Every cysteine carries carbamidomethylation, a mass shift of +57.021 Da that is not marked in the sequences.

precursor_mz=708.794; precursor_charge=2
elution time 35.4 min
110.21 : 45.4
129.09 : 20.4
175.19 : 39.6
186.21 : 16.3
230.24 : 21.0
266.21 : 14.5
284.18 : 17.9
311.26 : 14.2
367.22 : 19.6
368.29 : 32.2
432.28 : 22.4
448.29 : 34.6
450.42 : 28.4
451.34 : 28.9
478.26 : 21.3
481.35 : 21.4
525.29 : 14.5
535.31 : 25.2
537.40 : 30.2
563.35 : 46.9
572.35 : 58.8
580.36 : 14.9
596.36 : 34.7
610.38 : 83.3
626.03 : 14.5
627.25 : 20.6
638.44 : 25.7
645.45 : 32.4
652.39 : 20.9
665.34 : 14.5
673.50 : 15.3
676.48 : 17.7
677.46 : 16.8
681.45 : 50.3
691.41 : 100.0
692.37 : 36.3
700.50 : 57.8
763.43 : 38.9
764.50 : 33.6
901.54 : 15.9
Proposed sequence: NDDGDHSLDAAMR [near certain]
Molecular formula: C54H85N19O24S; Calculated monoisotopic mass: 1415.5736 Da; Matched intensity: 20%; Bonds covered: 6 of 12; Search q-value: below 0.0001; Neutral mass: 1415.573 Da
Marked peaks: {"110.21": "H immonium", "175.19": "y1", "230.24": "b2", "448.29": "y4", "563.35": "y5", "676.48": "y6", "763.43": "y7"}

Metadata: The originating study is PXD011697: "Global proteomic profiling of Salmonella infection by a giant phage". The sample was obtained from Salmonella phage SPN3US. Conditions of this sample: material: cells; medium: M9CA medium with glucose. Peptides were produced with trypsin as the protease. The instrument in this experiment was Orbitrap Fusion Lumos. The fragment scans are low resolution (about ±0.5 m/z).